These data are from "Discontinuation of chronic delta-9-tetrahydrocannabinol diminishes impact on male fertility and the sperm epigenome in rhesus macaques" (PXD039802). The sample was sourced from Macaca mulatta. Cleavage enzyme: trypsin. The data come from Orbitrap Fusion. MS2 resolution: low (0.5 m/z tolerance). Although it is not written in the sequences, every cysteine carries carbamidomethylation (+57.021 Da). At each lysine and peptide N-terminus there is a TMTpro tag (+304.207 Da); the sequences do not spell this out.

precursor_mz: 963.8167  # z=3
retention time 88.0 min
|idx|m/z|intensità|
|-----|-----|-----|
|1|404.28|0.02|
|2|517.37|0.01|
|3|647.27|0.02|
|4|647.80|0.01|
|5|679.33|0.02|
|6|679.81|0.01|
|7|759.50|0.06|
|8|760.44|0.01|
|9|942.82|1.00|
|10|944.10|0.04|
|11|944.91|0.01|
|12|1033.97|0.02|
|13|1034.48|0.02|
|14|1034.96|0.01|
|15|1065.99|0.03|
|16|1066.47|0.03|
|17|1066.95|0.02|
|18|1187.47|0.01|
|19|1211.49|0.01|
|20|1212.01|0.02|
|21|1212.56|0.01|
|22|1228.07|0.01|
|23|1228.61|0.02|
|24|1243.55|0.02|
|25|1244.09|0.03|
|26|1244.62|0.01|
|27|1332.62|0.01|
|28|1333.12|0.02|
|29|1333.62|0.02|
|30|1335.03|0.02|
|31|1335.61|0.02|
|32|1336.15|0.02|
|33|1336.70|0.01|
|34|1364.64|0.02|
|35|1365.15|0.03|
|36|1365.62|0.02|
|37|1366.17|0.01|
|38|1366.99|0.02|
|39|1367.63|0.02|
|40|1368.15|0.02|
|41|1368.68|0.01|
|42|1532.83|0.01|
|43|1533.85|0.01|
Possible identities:
1. VIIEPGMPLYDREYCNAEIM[Oxidation]R, 0.90
PTMs: oxidation on M20
Cleavages seen: 3 of 20
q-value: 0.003
Order not shown by the fragments: I2-E4, P5-D11, R12-R21
Assigned peaks:
679.33,y10++
759.50,b4+
760.44,b4+ M+1
1066.47,y17++
1243.55,y20++
1532.83,b11+
1533.85,b11+ M+1